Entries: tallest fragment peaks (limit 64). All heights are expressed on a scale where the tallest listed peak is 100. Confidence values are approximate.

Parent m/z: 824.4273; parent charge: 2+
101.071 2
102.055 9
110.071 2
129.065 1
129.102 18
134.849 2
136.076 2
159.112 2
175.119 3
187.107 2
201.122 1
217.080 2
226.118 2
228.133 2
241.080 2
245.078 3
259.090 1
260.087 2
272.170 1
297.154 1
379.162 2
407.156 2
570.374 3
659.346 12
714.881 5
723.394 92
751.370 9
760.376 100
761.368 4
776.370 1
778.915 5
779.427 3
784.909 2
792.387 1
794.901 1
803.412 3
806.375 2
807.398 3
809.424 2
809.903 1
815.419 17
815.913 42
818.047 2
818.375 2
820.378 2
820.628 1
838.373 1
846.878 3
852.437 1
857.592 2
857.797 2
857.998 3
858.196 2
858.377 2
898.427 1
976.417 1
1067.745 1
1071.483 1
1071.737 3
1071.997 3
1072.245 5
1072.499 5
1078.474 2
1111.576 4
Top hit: SDGFIGGQC[Carbamidomethyl]RGPLRK
P(correct): 90%
Mods: carbamidomethylation on C9 | Molecular formula: C69H114N24O21S | Theoretical neutral mass: 1646.8311 Da | Intensity explained: 47% | Observed mass: 1646.840 Da
Annotation: Imm-Q 101.071, y1-H2O 129.102, IGG internal 228.133, b3 260.087, a4 379.162, b4 407.156, y5 570.374, y13-NH3++ 714.881, y13++ 723.394, b14++ 751.370, p-H2O++ 815.419, p-NH3++ 815.913, b10 1078.474, y10-NH3 1111.576

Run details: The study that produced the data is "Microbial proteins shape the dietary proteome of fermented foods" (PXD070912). Protease: trypsin. Mass spectrometer Orbitrap Exploris 480, fragmentation HCD.